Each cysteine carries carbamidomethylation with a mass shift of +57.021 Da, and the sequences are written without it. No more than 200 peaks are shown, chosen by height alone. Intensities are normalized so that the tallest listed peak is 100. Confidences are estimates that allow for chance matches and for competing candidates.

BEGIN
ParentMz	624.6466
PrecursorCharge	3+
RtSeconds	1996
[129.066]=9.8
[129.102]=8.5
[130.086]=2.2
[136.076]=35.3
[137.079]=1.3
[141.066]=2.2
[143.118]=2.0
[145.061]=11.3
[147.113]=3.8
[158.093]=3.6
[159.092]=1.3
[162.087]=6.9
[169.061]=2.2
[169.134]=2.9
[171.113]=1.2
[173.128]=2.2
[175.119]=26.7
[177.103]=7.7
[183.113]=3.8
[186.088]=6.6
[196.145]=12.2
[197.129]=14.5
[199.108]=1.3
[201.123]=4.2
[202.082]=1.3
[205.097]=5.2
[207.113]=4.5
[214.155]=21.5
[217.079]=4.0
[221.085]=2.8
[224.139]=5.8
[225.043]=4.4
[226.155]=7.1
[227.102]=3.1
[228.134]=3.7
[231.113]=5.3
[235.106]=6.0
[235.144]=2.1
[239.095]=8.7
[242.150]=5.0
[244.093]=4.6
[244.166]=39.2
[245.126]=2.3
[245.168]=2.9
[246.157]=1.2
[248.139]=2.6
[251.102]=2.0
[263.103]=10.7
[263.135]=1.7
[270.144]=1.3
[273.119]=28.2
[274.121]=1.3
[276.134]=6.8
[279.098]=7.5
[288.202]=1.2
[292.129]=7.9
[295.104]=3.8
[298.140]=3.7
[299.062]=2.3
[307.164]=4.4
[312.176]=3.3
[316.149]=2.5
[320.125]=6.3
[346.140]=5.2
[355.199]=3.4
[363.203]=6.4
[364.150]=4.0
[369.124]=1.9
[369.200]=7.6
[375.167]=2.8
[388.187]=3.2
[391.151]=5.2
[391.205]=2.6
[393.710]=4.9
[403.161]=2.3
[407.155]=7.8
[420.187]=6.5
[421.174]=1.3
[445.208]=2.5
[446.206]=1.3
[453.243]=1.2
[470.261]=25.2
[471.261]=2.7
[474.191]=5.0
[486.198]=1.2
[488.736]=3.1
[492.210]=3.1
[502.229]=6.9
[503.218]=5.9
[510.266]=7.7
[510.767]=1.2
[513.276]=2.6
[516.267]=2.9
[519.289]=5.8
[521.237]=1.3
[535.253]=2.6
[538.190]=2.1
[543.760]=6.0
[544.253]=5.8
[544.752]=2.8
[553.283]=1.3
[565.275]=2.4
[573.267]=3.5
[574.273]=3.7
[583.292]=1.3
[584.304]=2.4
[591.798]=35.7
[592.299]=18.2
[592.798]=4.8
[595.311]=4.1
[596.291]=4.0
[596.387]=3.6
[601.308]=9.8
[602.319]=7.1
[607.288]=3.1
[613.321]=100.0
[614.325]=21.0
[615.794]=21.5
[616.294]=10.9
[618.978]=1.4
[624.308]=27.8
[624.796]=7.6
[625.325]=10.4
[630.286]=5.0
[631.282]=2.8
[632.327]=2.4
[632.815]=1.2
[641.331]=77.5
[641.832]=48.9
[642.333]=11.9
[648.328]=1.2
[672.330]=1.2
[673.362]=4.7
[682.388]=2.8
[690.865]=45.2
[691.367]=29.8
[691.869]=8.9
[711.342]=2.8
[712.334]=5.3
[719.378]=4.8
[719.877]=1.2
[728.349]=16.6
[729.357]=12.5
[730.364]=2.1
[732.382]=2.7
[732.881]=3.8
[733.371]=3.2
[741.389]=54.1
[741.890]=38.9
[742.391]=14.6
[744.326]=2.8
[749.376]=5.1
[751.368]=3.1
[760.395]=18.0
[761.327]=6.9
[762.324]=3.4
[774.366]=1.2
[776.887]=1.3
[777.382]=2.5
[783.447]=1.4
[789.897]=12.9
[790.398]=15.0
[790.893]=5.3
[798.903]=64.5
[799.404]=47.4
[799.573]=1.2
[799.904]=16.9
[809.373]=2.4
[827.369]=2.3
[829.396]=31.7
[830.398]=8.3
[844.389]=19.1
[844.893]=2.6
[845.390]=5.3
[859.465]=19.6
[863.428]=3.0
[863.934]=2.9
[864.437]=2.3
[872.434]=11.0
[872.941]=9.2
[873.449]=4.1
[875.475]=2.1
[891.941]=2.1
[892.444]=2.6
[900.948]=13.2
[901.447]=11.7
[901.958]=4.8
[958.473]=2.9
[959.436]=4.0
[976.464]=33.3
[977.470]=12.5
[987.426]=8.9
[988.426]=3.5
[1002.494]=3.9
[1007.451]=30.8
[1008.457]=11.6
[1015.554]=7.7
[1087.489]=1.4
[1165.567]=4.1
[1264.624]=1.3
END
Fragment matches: b2+ 129.066; imm Y 136.076; imm Y M+1 137.079; y1-NH3+ 158.093; y1+ 175.119; y2+ 246.157; a3+ 248.139; b3+ 276.134; int DTV-H2O 298.140; int DTV 316.149; int GFD 320.125; int FDT-H2O 346.140; int FDT 364.150; int GFDT 421.174; y8++ 453.243; b5+ 492.210; y9++ 510.266; y9++ M+1 510.767; y5+ 519.289; b6-H2O+ 573.267; y10++ 591.798; y10++ M+1 592.299; y10++ M+2 592.798; y11-H2O++ 632.327; y11-NH3++ 632.815; y11++ 641.331; y11++ M+1 641.832; y11++ M+2 642.333; y6+ 648.328; b7-H2O+ 672.330; y12++ 690.865; y12++ M+1 691.367; y12++ M+2 691.869; y13-H2O++ 732.382; y13-NH3++ 732.881; y13++ 741.389; y13++ M+1 741.890; y13++ M+2 742.391; y7+ 749.376; y14-H2O++ 789.897; y14-H2O++ M+1 790.398; y14-H2O++ M+2 790.893; y14++ 798.903; y14++ M+1 799.404; y14++ M+2 799.904; y15-H2O++ 863.428; y15-H2O++ M+1 863.934; y15-H2O++ M+2 864.437; y15++ 872.434; y15++ M+1 872.941; y15++ M+2 873.449; y16-H2O++ 891.941; y16-H2O++ M+1 892.444; y16++ 900.948; y16++ M+1 901.447; y9-NH3+ 1002.494; y10-NH3+ 1165.567; y11-NH3+ 1264.624
Ranked matches:
* AGFDTVVYNRTETTAAR (confident)
Calculated monoisotopic mass: 1870.9173 Da
Share of listed intensity explained: 43%
Cleavages seen: 14 of 16
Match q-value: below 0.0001
Species: Frankia alni
Order not shown by the fragments: T13-A15
Looks chimeric with: QIYDQMPEPK [z=2] - y1+ 147.113; b2+ 242.150; y2+ 244.166; y4+ 470.261; y6+ 729.357; y7+ 844.389; y8+ 1007.451

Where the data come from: The analysed material came from Frankia alni ACN14a. The sample: strain: ACN14a. Digest: trypsin. The data come from Q Exactive.